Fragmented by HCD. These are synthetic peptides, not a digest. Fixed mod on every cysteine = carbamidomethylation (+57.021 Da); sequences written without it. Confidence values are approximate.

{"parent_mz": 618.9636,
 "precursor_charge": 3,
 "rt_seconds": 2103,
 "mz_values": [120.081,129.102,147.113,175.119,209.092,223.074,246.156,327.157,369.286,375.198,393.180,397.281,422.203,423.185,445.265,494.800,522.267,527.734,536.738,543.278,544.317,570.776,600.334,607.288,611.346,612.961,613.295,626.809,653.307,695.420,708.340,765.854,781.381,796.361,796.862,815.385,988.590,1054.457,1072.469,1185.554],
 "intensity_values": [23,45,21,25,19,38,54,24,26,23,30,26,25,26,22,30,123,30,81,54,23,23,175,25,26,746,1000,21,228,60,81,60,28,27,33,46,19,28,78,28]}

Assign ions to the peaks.
mz,ion
175.119,y1 +R
246.156,y2 +A
375.198,y3 +E
522.267,y4 +F
653.307,y5 +M
327.157,y5++
626.809,y10++
708.340,y11++ +Y
765.854,y12++ +D
815.385,y13++ +V
209.092,b2-NH3
422.203,b4-H2O
423.185,b4-NH3
1072.469,b9-NH3
536.738,b9-NH3++
1185.554,b10-NH3
796.361,b13-H2O++
796.862,b13-NH3++
612.961,p-H2O+++
613.295,p-NH3+++
120.081,immonium F

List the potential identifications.
QPVDYRDNTLMFEAR (confidence 99%)

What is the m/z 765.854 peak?
m/z: 765.854 | Ion: y12++ | Description: the last 12 residues (DYRDNTLMFEAR), charge 2+

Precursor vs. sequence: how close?
The deviation from the calculated m/z of 618.9650 is -2.2 ppm.

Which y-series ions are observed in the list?
y1, y2, y3, y4, y5, y10, y11, y12 and y13.